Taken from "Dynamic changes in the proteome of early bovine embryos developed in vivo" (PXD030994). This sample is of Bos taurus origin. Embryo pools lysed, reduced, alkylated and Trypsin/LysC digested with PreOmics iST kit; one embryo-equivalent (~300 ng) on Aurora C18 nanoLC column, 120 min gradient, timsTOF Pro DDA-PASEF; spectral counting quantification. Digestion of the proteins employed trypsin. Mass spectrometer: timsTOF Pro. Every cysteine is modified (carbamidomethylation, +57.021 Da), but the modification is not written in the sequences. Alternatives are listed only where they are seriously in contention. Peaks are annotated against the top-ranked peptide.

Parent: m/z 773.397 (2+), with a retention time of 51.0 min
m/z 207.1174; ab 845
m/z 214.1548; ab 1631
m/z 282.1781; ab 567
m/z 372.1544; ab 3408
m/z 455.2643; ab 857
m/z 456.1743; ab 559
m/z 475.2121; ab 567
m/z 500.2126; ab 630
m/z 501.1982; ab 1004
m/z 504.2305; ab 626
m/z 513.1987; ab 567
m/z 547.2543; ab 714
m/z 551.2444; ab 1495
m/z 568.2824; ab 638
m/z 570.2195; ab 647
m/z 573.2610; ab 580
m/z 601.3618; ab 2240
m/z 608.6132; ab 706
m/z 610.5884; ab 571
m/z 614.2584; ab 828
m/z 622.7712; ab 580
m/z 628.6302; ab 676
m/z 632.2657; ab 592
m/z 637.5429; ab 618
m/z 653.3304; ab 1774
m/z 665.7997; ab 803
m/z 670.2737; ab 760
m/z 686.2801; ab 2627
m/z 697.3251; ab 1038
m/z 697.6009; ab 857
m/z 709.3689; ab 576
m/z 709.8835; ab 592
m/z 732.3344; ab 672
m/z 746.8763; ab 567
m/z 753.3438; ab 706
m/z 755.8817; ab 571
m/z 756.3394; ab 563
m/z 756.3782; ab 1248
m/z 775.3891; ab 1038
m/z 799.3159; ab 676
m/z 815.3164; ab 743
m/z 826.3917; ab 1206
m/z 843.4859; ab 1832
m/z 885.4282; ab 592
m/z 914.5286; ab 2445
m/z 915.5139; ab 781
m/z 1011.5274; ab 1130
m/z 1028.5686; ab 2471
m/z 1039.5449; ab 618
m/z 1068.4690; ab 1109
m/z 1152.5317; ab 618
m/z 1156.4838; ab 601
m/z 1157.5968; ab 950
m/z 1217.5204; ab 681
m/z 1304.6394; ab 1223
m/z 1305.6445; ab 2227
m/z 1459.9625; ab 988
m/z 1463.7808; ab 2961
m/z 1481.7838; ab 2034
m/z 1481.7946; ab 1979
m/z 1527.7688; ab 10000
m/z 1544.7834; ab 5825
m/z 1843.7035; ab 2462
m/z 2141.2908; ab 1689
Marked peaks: y5 = 601.36, y7 = 843.49, y8 = 914.53, y9 = 1028.57, y10 = 1157.60, y11 = 1304.64, y12++ = 709.37, b5 = 632.27, y9-NH3 = 1011.53, b3-NH3 = 372.15, b4-H2O = 500.21, b4-NH3 = 501.20, b5-H2O = 614.26, b6-NH3 = 686.28, b7-NH3 = 815.32, b10-NH3 = 1156.48, a2 = 214.15
Suggested sequence: QIM(ox)ENAEINNIIK [0.99]
Modifications: oxidation on M3 | Monoisotopic mass: 1544.7868 Da | Explained intensity: 30% | Bonds covered: 7 of 12 | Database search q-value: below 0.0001 | Measured neutral mass: 1544.779 Da